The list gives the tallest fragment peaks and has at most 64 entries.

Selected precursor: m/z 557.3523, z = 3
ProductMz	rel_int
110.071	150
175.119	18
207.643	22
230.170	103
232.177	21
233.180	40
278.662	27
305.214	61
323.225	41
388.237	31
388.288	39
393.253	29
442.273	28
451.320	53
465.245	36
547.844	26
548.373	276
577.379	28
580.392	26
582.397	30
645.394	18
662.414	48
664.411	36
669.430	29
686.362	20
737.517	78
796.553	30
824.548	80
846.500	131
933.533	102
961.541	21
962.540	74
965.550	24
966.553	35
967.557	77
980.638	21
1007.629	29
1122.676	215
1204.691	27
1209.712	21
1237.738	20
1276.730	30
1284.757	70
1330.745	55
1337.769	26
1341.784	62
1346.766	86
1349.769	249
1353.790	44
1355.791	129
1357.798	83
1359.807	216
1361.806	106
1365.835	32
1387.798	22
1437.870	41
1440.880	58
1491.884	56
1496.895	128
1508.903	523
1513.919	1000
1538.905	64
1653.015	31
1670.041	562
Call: [TMTpro]-K[TMTpro]SPSNPK[TMTpro]
Match confidence: high, 99%
PTMs: a TMTpro tag on the N-terminus, a TMTpro tag on K1 and a TMTpro tag on K7
Molecular formula: C56[13C]21H131N13[15N]6O20
Mass error: +0.4 ppm
Intensity explained: 28%
Backbone bonds with an ion: 5 of 6
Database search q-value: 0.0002
Protein: Glutamine-rich 1 (Qrich1, A0A8I6AW46)
Residues: 657-663
Observed mass: 1669.035 Da
Order taken from the database: P3-S4
Interpreted peaks: 451.320 y1 | 548.373 y2 | 662.414 y3 | 846.500 y5 | 933.533 y6 | 737.517 b1 | 824.548 b2 | 1122.676 b5 | 645.394 y3-NH3 | 796.553 a2 | 1670.041 precursor | 305.214 whole tag

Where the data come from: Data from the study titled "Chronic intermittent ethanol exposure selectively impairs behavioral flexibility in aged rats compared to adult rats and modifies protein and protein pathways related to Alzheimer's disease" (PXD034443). Source species: Rattus norvegicus. Experimental condition: material: hippocampus; time: young adult (8 weeks old at start); tmt mix: ethanol gavage and water gavage rats; fraction: 16. Enzymatic digestion was performed using trypsin. Instrument | Q Exactive HF.